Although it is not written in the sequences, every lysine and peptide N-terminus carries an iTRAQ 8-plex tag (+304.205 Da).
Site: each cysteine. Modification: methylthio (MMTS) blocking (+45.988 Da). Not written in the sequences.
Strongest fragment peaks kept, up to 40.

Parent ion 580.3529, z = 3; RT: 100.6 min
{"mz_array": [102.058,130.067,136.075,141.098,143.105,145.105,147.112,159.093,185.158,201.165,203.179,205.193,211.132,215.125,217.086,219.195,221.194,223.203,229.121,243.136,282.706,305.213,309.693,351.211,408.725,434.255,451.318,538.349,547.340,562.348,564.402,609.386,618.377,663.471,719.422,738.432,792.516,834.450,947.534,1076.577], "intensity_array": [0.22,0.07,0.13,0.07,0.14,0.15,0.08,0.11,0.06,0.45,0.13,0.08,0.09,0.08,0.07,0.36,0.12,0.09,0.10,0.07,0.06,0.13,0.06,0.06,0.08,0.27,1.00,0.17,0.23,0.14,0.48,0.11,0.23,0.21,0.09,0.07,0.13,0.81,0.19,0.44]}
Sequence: ELATDIEVLK [very strong]
Elemental formula: C64[13C]14H135N17[15N]2O24
Calculated monoisotopic mass: 1738.0338 Da
Error: +1.8 ppm
Intensity explained: 57%
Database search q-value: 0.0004
Protein match: Cyanobacterial aminoacyl-tRNA synthetase CAAD domain-containing protein (LLUT_LOCUS16400, A0AAV1X144)
Residues: 146-155
Annotated peaks:
ion	m/z
y1	451.318
y2	564.402
y2 2+	282.706
y3	663.471
y4	792.516
b1	434.255
b2	547.340
b3	618.377
b4	719.422
b5	834.450
b6	947.534
b7	1076.577
internal IE	243.136
cleaved tag	305.213

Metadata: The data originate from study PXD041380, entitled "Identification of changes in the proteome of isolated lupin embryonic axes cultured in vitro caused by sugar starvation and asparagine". Species listed for the study: Lupinus albus and Lupinus mutabilis. Proteins were cut into peptides with trypsin. The instrument in this experiment was Q Exactive.